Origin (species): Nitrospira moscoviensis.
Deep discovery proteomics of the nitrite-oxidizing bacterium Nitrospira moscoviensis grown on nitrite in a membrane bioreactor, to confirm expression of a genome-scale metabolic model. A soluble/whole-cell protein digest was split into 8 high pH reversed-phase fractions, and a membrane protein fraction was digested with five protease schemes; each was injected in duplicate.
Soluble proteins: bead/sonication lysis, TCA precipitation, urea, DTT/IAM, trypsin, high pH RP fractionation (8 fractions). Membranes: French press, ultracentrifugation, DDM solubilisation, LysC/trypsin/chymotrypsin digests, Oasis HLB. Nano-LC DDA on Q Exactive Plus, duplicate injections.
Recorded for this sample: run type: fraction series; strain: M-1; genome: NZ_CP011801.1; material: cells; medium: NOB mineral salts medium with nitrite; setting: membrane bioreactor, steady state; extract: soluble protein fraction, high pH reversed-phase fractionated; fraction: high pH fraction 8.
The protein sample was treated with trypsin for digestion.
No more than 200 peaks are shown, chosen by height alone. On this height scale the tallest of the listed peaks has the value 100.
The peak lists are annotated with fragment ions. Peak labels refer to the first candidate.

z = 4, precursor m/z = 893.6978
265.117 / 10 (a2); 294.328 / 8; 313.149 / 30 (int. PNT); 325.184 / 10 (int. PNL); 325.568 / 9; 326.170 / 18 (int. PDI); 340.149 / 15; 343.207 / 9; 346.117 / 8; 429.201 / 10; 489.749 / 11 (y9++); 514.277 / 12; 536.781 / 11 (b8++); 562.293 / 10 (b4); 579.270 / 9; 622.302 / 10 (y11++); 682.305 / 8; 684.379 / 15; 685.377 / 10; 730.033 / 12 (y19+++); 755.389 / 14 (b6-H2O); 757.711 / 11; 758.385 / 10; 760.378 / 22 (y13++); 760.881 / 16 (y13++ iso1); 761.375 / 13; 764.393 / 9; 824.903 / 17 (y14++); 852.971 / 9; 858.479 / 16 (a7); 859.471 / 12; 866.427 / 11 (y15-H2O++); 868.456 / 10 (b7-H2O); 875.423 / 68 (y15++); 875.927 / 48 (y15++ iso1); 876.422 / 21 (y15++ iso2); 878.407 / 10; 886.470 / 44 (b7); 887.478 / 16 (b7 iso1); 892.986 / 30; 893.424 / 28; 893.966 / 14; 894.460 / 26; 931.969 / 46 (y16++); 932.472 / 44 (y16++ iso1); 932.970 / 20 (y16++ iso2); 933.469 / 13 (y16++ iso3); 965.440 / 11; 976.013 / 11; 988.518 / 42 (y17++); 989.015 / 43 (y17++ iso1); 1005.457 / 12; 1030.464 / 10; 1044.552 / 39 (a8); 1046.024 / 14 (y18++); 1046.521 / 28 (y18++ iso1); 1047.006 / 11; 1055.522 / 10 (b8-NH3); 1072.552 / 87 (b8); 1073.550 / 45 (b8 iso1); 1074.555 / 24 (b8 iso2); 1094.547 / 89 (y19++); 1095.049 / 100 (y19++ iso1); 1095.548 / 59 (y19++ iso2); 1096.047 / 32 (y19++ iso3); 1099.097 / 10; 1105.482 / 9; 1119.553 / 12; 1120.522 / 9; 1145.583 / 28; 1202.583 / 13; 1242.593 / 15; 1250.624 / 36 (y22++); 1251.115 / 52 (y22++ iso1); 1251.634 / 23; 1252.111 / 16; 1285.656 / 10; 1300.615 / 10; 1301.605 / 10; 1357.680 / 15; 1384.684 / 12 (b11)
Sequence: EYLRPNLWPNTPDILTEYLQHGGRPAFMSR
Certainty: 0.90
Mods: none
Molecular formula: C162H243N45O45S
Intensity explained: 71%
Backbone bonds with an ion: 12 of 29
Protein's organism: Nitrospira moscoviensis
Order not fixed by the main ion series: E1-R4, P5-L7, P9-T11, Y18-L19, Q20-H21, G22-R30